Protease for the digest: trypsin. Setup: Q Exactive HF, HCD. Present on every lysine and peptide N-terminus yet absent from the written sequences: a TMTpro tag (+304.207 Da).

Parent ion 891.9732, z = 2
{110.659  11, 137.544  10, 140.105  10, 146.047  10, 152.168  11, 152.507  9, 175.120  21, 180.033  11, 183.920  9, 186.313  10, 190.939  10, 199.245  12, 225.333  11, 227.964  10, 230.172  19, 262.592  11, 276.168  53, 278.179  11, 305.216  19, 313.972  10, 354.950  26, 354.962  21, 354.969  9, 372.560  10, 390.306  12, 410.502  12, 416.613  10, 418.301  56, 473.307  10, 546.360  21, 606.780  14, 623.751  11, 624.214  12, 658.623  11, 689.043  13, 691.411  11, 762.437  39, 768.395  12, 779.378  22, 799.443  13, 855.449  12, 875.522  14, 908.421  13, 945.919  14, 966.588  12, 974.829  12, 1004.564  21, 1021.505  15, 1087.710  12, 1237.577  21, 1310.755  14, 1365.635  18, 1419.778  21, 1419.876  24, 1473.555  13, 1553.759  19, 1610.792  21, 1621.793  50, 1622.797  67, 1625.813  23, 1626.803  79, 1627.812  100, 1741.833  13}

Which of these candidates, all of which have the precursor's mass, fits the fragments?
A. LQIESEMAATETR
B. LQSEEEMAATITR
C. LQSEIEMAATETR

C: LQSEIEMAATETR. The counts of b and y ions that match are 10 for A, 8 for B and 12 for C.

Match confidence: 99%
What each peak is:
y1 175.12
y2 276.17
y7 779.38
y8 908.42
y9 1021.51
y11 1237.58
y12 1365.64
b1 418.30
b2 546.36
b4 762.44
b5 875.52
b6 1004.56
a1 390.31
cleaved tag 305.22